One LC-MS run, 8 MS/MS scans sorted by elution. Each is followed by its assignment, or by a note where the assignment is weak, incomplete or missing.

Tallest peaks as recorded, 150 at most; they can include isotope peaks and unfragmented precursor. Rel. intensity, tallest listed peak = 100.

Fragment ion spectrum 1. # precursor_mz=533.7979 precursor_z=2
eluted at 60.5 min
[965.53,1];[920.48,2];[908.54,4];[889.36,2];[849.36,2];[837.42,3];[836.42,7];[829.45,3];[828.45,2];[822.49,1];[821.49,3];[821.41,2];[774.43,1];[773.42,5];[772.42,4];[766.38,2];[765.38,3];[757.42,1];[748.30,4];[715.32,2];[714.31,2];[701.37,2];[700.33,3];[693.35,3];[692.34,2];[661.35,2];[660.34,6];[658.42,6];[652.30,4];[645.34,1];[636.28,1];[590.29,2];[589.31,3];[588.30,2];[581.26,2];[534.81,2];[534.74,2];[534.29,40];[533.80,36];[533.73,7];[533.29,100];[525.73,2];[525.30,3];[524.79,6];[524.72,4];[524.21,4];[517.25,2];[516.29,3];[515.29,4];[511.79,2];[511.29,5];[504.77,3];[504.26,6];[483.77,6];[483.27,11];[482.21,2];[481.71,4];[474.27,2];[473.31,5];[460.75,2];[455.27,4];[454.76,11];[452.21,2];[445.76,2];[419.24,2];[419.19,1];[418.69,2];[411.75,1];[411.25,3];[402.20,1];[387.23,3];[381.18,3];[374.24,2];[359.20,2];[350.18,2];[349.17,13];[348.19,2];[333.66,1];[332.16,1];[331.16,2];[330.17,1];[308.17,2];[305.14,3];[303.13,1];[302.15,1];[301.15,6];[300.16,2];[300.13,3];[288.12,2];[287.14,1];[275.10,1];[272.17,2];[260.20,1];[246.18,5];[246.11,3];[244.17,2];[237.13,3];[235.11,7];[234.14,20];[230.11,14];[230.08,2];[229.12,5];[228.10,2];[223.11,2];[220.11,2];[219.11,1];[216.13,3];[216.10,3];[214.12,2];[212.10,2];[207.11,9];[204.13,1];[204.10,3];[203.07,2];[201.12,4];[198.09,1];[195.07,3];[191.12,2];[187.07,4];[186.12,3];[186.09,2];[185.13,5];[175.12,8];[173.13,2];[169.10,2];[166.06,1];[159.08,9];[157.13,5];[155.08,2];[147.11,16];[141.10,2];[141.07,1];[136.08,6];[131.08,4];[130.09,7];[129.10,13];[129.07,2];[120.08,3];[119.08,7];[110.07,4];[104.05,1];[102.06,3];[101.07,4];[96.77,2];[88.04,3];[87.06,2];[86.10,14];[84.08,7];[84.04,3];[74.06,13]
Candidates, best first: {"TGSYK(+57.02)VQVK": 0.90}
Mass error: -0.6 ppm
Peaks accounted for:
- a1, 74.06
- imm. Q-NH3, 84.04
- imm. K-NH3, 84.08
- imm. Q, 101.07
- y1-H2O, 129.10
- y1-NH3, 130.09
- a2, 131.08
- imm. Y, 136.08
- b2-H2O, 141.07
- y1, 147.11
- b2, 159.08
- b3-H2O, 228.10
- b3, 246.11
- y2, 246.18
- y3, 374.24
- b7-H2O++, 402.20
- y6++, 411.25
- y6++ isotope, 411.75
- y7-H2O++, 445.76
- y7++, 454.76
- y7++ isotope, 455.27
- y4, 473.31
- y8-H2O++, 474.27
- y8++, 483.27
- y8++ isotope, 483.77
- prec-H2O++, 524.79
- prec-H2O++ isotope, 525.30
- prec++, 533.80
- y5, 658.42
- b6, 693.35
- b7, 821.41
- y6, 821.49
- y6 isotope, 822.49
- b8, 920.48
- y8, 965.53

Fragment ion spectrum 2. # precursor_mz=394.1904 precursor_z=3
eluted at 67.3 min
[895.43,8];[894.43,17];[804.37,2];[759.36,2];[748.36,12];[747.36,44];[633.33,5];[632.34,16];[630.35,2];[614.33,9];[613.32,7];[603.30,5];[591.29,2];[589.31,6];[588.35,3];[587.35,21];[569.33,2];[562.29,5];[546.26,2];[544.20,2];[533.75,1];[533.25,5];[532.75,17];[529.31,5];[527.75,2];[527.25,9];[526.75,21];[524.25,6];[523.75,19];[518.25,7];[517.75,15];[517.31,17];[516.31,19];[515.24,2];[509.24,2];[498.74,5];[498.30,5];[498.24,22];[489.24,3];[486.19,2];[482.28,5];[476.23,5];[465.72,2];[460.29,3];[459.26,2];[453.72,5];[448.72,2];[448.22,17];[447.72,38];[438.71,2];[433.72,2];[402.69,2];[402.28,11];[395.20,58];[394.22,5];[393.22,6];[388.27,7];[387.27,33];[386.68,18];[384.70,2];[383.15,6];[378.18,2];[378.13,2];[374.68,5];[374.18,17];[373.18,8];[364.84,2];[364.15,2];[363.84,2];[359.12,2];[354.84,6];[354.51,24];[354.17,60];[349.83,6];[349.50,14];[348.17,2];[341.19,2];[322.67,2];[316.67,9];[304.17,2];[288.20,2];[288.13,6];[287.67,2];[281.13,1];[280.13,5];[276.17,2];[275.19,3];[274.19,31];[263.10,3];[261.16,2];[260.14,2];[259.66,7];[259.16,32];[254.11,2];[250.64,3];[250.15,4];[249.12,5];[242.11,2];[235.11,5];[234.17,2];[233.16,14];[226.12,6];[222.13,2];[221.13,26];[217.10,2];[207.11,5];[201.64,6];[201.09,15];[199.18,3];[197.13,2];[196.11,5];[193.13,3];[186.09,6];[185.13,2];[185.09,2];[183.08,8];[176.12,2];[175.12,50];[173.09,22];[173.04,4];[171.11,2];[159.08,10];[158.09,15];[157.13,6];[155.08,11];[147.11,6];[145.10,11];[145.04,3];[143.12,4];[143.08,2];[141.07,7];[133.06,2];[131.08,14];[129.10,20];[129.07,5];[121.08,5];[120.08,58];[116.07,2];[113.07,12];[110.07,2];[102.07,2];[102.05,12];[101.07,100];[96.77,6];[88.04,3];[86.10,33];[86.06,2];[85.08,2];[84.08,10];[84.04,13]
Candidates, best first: unknown

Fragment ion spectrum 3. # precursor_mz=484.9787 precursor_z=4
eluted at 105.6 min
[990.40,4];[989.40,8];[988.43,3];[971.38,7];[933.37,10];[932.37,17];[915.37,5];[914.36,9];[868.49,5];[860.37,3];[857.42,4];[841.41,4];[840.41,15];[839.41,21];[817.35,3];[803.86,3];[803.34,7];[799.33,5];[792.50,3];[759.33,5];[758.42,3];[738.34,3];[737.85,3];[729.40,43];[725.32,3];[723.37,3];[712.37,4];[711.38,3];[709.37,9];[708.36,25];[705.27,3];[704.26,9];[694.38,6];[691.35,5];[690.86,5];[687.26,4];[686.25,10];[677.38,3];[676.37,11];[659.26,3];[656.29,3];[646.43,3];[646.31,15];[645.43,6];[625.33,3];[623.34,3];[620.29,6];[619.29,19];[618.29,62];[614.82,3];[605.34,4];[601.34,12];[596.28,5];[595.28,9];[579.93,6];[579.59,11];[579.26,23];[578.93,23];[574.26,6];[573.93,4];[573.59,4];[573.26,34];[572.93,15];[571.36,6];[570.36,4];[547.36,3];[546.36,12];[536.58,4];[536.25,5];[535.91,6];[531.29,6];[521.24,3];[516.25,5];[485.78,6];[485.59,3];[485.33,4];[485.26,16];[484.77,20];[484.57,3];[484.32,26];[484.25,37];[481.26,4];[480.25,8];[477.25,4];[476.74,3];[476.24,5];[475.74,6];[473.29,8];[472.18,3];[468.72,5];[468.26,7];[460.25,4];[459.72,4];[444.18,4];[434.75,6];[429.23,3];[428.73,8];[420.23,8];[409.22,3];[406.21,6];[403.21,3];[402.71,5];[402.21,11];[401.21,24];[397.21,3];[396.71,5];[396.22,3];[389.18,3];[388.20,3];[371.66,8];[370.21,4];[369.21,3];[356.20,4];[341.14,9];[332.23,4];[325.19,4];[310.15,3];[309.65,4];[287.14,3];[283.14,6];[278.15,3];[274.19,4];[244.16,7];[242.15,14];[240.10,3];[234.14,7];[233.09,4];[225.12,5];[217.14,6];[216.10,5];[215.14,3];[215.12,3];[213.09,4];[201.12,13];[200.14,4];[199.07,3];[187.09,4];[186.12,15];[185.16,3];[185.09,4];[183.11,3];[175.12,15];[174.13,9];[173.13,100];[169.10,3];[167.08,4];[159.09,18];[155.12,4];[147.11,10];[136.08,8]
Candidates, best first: {"SIEMGRDDLDGKPDQMK selected as M+2": 0.99}
Peaks accounted for:
- y1, 147.11
- a2, 173.13
- a2 isotope, 174.13
- b2-H2O, 183.11
- b2, 201.12
- y2, 278.15
- y5++, 309.65
- y5++ isotope, 310.15
- internal PDQ, 341.14
- y3-H2O, 388.20
- y3-NH3, 389.18
- y7++, 402.21
- y7++ isotope, 402.71
- y7++ 2nd isotope, 403.21
- y3, 406.21
- b8-NH3++, 444.18
- y8++, 459.72
- internal PDQM, 472.18
- y4, 521.24
- y14+++, 535.91
- y14+++ isotope, 536.25
- y14+++ 2nd isotope, 536.58
- y15+++, 578.93
- y15+++ isotope, 579.26
- y15+++ 2nd isotope, 579.59
- y15+++ 3rd isotope, 579.93
- y5, 618.29
- y5 isotope, 619.29
- y5 2nd isotope, 620.29
- y13++, 737.85

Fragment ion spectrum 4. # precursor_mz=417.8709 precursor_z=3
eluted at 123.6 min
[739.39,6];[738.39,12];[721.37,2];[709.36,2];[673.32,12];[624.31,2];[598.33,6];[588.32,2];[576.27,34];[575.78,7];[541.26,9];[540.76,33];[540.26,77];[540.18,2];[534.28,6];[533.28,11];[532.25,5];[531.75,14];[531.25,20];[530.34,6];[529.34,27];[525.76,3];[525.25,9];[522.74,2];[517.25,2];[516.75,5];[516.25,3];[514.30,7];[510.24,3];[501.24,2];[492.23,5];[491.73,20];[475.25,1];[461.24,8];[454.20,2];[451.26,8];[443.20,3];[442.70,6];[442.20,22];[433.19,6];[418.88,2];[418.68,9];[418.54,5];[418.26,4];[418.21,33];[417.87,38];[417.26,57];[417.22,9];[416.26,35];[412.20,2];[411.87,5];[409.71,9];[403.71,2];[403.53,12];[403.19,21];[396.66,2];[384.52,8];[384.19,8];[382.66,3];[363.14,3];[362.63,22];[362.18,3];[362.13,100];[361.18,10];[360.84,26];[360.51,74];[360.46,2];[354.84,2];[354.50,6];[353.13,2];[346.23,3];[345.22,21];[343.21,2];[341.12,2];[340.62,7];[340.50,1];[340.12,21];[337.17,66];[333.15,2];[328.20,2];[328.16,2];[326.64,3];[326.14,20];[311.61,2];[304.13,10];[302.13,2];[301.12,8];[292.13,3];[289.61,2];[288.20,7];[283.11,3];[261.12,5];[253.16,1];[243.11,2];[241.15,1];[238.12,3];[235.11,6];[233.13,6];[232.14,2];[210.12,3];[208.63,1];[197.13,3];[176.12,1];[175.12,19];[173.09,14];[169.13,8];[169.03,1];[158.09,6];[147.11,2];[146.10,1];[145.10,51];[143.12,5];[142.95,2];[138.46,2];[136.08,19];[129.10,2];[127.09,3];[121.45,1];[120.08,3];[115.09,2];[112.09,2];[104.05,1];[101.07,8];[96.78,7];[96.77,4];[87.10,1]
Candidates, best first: {"TAPVGGSDLAGLR plus a calcium ion in place of two protons (+37.947 Da), site not determined": 0.90}
Peaks accounted for:
- imm. R-NH3, 112.09
- a2, 145.10
- a2 isotope, 146.10
- y1-NH3, 158.09
- b2, 173.09
- y1, 175.12
- y1 isotope, 176.12
- y4++, 208.63
- y2, 288.20
- y3-NH3, 328.20
- y6-NH3++, 333.15
- y3, 345.22
- y3 isotope, 346.23
- y11+++, 360.51
- y11+++ isotope, 360.84
- y11+++ 2nd isotope, 361.18
- y12+++, 384.19
- y12+++ isotope, 384.52
- prec-H2O+++, 411.87
- prec-H2O+++ isotope, 412.20
- y4, 416.26
- prec+++, 417.87
- prec+++ isotope, 418.21
- prec+++ 2nd isotope, 418.54
- prec+++ 3rd isotope, 418.88
- y9-H2O++, 433.19
- y9++, 442.20
- y9++ isotope, 442.70
- y9++ 2nd isotope, 443.20
- y10++, 491.73
- y5, 529.34
- y5 isotope, 530.34
- y11-H2O++, 531.25
- y11-H2O++ isotope, 531.75
- y11-H2O++ 2nd isotope, 532.25
- y11++, 540.26
- y11++ isotope, 540.76
- y11++ 2nd isotope, 541.26
- y12++, 575.78

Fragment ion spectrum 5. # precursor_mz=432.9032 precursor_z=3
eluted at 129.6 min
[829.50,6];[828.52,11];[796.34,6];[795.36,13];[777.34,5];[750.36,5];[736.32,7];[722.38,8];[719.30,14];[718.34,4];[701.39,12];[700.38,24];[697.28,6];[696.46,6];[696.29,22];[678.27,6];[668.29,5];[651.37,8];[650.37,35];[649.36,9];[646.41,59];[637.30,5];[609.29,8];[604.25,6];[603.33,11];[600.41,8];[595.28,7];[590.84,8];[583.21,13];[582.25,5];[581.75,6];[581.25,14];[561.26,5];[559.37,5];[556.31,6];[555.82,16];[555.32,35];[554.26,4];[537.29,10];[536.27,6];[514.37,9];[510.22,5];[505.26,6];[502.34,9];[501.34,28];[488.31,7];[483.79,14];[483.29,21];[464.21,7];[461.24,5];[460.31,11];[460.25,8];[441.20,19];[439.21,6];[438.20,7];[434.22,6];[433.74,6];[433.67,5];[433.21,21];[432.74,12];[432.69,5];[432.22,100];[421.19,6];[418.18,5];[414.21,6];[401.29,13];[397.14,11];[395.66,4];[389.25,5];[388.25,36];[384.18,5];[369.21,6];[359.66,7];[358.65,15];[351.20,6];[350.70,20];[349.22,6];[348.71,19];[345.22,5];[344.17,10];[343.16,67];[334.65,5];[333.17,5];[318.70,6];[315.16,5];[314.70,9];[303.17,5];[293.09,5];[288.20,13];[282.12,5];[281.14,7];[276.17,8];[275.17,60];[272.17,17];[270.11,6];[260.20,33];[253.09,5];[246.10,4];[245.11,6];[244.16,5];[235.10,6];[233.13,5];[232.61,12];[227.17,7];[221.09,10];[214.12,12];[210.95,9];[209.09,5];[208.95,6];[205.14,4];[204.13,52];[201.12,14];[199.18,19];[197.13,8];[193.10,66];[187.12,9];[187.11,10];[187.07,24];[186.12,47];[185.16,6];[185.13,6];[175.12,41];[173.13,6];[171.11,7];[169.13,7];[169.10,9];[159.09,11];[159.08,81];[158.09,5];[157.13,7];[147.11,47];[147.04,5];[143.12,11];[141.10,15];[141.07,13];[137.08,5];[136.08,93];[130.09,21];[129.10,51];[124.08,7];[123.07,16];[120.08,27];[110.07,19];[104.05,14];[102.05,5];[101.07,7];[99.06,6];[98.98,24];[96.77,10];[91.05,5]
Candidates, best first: {"DAGSHDLVLIAGK selected as M+1": 0.99}
Peaks accounted for:
- imm. H, 110.07
- y1-H2O, 129.10
- y1-NH3, 130.09
- y1, 147.11
- a2, 159.08
- y2-H2O, 186.12
- b2, 187.07
- y2-NH3, 187.11
- y2-H2O isotope, 187.12
- y2, 204.13
- y2 isotope, 205.14
- y3, 275.17
- y3 isotope, 276.17
- internal GSH, 282.12
- y4, 388.25
- internal GSHD, 397.14
- y9++, 483.29
- y9++ isotope, 483.79
- y5, 501.34
- y5 isotope, 502.34
- y11++, 555.32
- y11++ isotope, 555.82
- b6, 583.21
- y12++, 590.84
- y6, 600.41
- b7, 696.29
- y7-NH3, 696.46
- b8, 795.36
- y8, 828.52

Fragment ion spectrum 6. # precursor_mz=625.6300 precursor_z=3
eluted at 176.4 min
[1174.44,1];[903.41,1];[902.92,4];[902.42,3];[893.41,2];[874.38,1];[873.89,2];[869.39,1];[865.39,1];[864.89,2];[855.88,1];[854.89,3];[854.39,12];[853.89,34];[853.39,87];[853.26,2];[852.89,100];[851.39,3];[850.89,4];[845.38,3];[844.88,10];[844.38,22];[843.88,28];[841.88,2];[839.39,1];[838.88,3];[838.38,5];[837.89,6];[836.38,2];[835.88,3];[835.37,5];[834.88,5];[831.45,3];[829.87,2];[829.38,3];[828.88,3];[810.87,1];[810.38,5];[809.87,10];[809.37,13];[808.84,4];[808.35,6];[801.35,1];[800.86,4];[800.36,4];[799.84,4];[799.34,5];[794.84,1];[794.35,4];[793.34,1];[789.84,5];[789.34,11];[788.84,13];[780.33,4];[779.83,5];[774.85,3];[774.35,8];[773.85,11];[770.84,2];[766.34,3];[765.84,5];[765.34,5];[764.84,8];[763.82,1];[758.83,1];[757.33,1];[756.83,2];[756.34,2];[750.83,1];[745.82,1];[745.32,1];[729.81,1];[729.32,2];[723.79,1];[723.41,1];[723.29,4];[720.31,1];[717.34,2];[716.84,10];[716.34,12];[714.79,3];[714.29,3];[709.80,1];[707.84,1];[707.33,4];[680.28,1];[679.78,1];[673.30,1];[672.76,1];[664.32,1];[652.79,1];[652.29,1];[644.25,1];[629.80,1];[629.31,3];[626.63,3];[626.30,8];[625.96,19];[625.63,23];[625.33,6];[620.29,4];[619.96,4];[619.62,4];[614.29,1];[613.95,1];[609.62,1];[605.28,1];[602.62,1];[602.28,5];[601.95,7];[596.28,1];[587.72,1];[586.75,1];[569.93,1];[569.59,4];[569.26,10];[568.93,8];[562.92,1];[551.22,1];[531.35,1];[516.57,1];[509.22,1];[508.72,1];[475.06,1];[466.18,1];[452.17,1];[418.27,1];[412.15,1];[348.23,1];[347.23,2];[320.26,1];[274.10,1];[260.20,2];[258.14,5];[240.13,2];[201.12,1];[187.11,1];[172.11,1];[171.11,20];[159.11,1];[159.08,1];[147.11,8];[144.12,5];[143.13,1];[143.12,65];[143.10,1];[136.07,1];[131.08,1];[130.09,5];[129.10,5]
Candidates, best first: {"AVSADSSGAFIGGGELASLK plus a calcium ion in place of two protons (+37.947 Da), site not determined": 0.90}
Peaks accounted for:
- y1-H2O, 129.10
- y1-NH3, 130.09
- internal SA-CO, 131.08
- a2, 143.12
- a2 isotope, 144.12
- y1, 147.11
- internal SA, 159.08
- internal VS-CO, 159.11
- b2, 171.11
- b2 isotope, 172.11
- internal VS, 187.11
- y4-NH3++, 201.12
- b3-H2O, 240.13
- b3, 258.14
- y2, 260.20
- internal SAD, 274.10
- y3, 347.23
- y4, 418.27
- y5, 531.35
- y18+++, 568.93
- y18+++ isotope, 569.26
- y18+++ 2nd isotope, 569.59
- y18+++ 3rd isotope, 569.93
- y19+++, 601.95
- y19+++ isotope, 602.28
- y19+++ 2nd isotope, 602.62
- prec-H2O+++, 619.62
- prec-H2O+++ isotope, 619.96
- prec-H2O+++ 2nd isotope, 620.29
- prec+++, 625.63
- prec+++ isotope, 625.96
- prec+++ 2nd isotope, 626.30
- prec+++ 3rd isotope, 626.63
- y13++, 629.31
- y14-NH3++, 664.32
- y15-H2O++, 707.33
- y15-H2O++ isotope, 707.84
- y15++, 716.34
- y15++ isotope, 716.84
- y15++ 2nd isotope, 717.34
- y16++, 773.85
- y16++ isotope, 774.35
- y16++ 2nd isotope, 774.85
- y17-H2O++, 800.36
- y17-H2O++ isotope, 800.86
- y17-H2O++ 2nd isotope, 801.35
- y17++, 809.37
- y17++ isotope, 809.87
- y17++ 2nd isotope, 810.38
- y17++ 3rd isotope, 810.87
- y18-H2O++, 843.88
- y18-H2O++ isotope, 844.38
- y18-H2O++ 2nd isotope, 844.88
- y18-H2O++ 3rd isotope, 845.38
- y18++, 852.89
- y18++ isotope, 853.39
- y18++ 2nd isotope, 853.89
- y18++ 3rd isotope, 854.39
- y19-H2O++, 893.41
- y19++, 902.42
- y19++ isotope, 902.92

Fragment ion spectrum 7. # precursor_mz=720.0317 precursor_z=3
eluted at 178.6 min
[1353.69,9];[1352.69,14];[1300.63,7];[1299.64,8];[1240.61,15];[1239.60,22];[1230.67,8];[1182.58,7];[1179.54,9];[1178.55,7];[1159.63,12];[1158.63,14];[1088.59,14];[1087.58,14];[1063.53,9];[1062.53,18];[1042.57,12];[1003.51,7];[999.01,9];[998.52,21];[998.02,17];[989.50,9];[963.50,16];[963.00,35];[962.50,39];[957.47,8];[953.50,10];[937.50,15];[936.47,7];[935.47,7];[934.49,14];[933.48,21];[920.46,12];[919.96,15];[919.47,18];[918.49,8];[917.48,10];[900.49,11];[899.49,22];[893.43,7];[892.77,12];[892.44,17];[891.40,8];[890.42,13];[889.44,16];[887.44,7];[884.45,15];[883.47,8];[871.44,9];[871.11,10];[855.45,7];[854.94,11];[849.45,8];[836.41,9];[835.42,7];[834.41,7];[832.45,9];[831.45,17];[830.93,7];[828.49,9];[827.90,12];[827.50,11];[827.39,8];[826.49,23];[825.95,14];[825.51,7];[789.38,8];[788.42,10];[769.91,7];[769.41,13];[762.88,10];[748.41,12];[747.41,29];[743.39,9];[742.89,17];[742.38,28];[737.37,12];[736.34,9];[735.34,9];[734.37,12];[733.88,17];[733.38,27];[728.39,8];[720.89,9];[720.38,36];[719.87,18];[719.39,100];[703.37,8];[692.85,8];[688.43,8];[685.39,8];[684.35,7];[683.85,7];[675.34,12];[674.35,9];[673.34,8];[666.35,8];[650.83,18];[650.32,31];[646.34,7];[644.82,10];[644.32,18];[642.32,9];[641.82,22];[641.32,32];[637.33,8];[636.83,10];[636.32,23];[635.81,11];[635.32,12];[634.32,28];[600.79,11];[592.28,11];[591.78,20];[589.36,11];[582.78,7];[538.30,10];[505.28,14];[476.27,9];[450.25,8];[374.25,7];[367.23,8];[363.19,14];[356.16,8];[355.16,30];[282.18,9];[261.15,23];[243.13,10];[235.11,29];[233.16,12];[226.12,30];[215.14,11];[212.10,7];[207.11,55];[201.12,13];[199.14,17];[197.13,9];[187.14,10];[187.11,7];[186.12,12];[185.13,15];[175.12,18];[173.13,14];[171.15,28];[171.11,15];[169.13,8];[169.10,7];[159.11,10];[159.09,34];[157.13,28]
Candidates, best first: {"YAGTDIK(+57.02)LGSDEYVLLSEK": 0.90}
Mass error: -5.0 ppm
Peaks accounted for:
- a2, 207.11
- b2, 235.11
- y3, 363.19
- y4, 476.27
- y5, 589.36
- y13++, 769.41
- y13++ isotope, 769.91
- b7-NH3, 789.38
- y14++, 825.95
- y15++, 883.47
- y17-H2O++, 953.50
- y17++, 962.50
- y17++ isotope, 963.00
- y17++ 2nd isotope, 963.50
- y18-NH3++, 989.50
- y18++, 998.02
- y18++ isotope, 998.52
- y10, 1182.58
- y11, 1239.60
- y11 isotope, 1240.61
- y12, 1352.69
- y12 isotope, 1353.69

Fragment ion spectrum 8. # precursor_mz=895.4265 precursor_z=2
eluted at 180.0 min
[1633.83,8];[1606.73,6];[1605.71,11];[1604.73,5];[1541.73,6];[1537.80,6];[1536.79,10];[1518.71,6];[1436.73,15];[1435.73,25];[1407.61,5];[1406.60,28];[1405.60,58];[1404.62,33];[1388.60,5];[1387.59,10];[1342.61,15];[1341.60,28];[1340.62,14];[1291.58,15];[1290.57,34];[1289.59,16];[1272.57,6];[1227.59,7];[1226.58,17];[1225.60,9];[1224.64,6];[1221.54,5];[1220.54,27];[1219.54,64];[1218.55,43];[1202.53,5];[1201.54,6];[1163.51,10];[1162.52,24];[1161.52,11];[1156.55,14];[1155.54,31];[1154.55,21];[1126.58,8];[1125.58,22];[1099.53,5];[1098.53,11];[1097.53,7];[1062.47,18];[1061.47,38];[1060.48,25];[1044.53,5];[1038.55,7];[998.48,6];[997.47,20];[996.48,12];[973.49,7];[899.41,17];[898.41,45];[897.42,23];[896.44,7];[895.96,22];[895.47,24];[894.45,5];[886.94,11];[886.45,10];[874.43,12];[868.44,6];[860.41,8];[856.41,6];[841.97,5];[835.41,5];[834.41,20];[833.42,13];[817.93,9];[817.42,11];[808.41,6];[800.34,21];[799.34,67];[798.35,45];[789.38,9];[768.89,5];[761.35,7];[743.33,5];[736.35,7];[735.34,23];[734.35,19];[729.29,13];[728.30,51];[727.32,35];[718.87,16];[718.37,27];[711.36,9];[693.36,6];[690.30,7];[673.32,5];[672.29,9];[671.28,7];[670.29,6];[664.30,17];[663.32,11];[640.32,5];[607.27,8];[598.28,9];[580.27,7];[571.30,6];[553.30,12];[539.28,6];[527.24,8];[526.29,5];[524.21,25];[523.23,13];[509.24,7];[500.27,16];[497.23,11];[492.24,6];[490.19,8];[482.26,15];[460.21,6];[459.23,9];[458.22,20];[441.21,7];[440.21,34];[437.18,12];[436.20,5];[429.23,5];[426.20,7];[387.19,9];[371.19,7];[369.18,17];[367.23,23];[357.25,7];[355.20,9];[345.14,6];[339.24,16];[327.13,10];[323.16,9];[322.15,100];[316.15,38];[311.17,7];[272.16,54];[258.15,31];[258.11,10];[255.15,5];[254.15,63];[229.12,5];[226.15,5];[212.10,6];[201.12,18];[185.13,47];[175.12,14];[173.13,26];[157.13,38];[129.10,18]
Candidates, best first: {"ALSIDAGTYVAGFSN(+0.98)M(+15.99)R": 0.99}
Mass error: +1.8 ppm
Peaks accounted for:
- a2, 157.13
- internal LS-CO, 173.13
- y1, 175.12
- b2, 185.13
- internal LS, 201.12
- internal ID, 229.12
- b3-H2O, 254.15
- b3-H2O isotope, 255.15
- y2-CH4SO, 258.15
- b3, 272.16
- internal SID, 316.15
- y2, 322.15
- y2 isotope, 323.16
- internal DAGT, 345.14
- b4-H2O, 367.23
- internal SIDA, 387.19
- internal LSID, 429.23
- y3, 437.18
- y4-CH4SO, 460.21
- b5-H2O, 482.26
- b5, 500.27
- y4, 524.21
- b6-H2O, 553.30
- b6, 571.30
- y6-CH4SO, 664.30
- y5, 671.28
- b8-H2O, 711.36
- y6, 728.30
- y7-CH4SO, 735.34
- y7-CH4SO isotope, 736.35
- y7, 799.34
- y7 isotope, 800.34
- y8-CH4SO, 834.41
- y8-CH4SO isotope, 835.41
- b9-H2O, 874.43
- y8, 898.41
- y8 isotope, 899.41
- b10-H2O, 973.49
- y9-CH4SO, 997.47
- y9-CH4SO isotope, 998.48
- b11-H2O, 1044.53
- y9, 1061.47
- y9 isotope, 1062.47
- y10-CH4SO, 1098.53
- y10-CH4SO isotope, 1099.53
- y11-CH4SO, 1155.54
- y11-CH4SO isotope, 1156.55
- y10, 1162.52
- y10 isotope, 1163.51
- y11-H2O, 1201.54
- y11, 1219.54
- y11 isotope, 1220.54
- y11 2nd isotope, 1221.54
- y12-CH4SO, 1226.58
- y12-CH4SO isotope, 1227.59
- y12-H2O, 1272.57
- y12, 1290.57
- y12 isotope, 1291.58
- y13-CH4SO, 1341.60
- y13-CH4SO isotope, 1342.61
- y13-H2O, 1387.59
- y13-H2O isotope, 1388.60
- y13, 1405.60
- y13 isotope, 1406.60
- y13 2nd isotope, 1407.61
- y15, 1605.71

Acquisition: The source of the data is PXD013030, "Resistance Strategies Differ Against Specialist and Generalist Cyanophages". Experimental condition: organism: Synechococcus; treatment: cyanophage infection. Cleaved with trypsin. Precursors were fragmented using HCD; instrument: Q Exactive.